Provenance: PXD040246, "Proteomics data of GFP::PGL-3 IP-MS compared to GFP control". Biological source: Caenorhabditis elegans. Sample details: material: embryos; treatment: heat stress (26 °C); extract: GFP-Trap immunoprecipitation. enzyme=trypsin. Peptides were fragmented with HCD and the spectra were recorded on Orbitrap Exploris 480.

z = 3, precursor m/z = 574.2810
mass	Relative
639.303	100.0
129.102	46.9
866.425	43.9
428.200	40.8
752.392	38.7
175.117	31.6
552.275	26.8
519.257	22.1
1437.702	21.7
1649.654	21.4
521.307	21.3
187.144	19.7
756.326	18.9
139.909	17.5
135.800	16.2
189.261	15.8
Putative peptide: HDYKPDVNISYVDR
How sure: 90%
Mass error: -0.3 ppm
Matched intensity: 60%
Bonds covered: 6 of 13
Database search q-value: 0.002
From protein: SNU (Yeast Small NUclear ribonucleoprotein associated) homolog (snu-66, O01524)
Location: 733-746
Species: Caenorhabditis elegans
Residues whose order the peaks leave open: H1-D6, Y11-D13
Fragment ions:
| m/z | ion |
|---|---|
| 175.117 | y(1) |
| 428.200 | b(7)++ |
| 552.275 | y(4) |
| 639.303 | y(5) |
| 752.392 | y(6) |
| 756.326 | b(6) |
| 866.425 | y(7) |